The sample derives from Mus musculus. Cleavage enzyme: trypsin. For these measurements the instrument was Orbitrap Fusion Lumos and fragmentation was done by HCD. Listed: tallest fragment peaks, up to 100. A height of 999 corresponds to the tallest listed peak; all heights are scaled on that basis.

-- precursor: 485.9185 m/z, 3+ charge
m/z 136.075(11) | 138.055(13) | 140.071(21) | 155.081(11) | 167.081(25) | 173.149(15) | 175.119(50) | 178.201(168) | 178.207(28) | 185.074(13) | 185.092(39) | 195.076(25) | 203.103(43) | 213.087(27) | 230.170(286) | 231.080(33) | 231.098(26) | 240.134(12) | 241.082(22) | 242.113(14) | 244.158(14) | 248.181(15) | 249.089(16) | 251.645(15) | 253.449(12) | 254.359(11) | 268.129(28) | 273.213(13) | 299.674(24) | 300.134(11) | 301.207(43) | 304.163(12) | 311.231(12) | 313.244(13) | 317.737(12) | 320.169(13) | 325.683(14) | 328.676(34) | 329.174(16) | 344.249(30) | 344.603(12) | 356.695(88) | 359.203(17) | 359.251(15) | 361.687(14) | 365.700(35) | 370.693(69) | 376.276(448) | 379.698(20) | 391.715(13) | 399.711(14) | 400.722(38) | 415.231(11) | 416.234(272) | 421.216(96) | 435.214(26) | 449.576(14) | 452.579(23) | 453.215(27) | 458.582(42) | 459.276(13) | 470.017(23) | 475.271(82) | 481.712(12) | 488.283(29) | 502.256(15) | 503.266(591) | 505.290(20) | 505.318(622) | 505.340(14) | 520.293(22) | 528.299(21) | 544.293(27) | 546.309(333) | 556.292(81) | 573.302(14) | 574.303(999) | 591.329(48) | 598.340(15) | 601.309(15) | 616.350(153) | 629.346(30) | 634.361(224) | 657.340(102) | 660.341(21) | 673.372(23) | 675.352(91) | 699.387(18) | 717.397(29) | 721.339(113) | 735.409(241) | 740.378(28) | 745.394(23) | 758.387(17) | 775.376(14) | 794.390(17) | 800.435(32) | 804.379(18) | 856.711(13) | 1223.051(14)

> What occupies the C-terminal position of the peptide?
Lysine [K].

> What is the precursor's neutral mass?
Result 1454.734 Da; calc: (m/z − 1.00728) × 3.

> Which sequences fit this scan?
- (tmt)-ADSAM(ox)TEEK(tmt), probability 0.99

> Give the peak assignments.
376.276,y1
505.318,y2
634.361,y3
735.409,y4
301.207,b1
416.234,b2
503.266,b3
574.303,b4
721.339,b5
359.251,y1-NH3
244.158,y2-H2O²⁺
616.350,y3-H2O
717.397,y4-H2O
359.203,y4-H2O²⁺
556.292,b4-H2O
657.340,b5-CH4SO
758.387,b6-CH4SO
804.379,b6-H2O
273.213,a1
475.271,a3
546.309,a4
203.103,internal-TE-CO
213.087,internal-TE-H2O
231.080,internal-M(ox)T-H2O
231.098,internal-TE
249.089,internal-M(ox)T
230.170,intact tag

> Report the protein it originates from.
Solute carrier family 2, facilitated glucose transporter member 9 (Slc2a9, Q3T9X0), residues 508 to 516.